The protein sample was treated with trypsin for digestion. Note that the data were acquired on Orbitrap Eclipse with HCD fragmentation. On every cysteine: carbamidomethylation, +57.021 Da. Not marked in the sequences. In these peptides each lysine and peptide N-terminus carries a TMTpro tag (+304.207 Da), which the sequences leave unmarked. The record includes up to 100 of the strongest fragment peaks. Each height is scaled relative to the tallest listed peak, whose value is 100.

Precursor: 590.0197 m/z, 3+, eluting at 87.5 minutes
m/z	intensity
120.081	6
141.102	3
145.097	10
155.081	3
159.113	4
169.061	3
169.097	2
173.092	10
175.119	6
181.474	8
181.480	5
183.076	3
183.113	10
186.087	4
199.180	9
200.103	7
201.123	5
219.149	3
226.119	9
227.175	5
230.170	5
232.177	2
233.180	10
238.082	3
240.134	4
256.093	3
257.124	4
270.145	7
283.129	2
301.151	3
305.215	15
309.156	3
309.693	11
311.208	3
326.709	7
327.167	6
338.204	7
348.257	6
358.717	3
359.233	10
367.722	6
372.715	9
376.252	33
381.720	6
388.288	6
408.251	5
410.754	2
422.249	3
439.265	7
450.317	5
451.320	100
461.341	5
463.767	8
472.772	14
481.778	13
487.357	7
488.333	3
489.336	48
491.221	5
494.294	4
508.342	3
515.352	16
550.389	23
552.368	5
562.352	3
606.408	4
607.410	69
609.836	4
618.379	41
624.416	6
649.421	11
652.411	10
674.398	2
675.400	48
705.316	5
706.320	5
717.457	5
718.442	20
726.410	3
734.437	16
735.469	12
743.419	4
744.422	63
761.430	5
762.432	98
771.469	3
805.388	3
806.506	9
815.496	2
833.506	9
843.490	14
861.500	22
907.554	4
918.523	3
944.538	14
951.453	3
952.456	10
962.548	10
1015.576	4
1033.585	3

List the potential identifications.
AIEGSVTAQGVK
Probability correct: 99%
Competing matches: none close

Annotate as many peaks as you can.
internal TA-CO 145.097, internal TA-H2O 155.081, internal TA 173.092, internal VT-H2O 183.113, internal QG 186.087, internal AQ 200.103, internal VT 201.123, internal AQG 257.124, internal TAQ 301.151, whole tag 305.215, a1 348.257, b1 376.252, y1 451.320, a2 461.341, b2 489.336, y2 550.389, y3 607.410, b3 618.379, b4 675.400, y4-H2O 717.457, y4-NH3 718.442, a5 734.437, y4 735.469, b5-H2O 744.422, b5 762.432, y5 806.506, a6 833.506, b6-H2O 843.490, b6 861.500, y6 907.554, b7-H2O 944.538, b7 962.548, b8-H2O 1015.576, b8 1033.585

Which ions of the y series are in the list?
y1, y2, y3, y4, y5 and y6.

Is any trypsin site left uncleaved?
Zero.

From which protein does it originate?
Chloride channel protein 2 (CLCN2, P51788, Homo sapiens), residues 838 to 849 (shared; other genes: 1).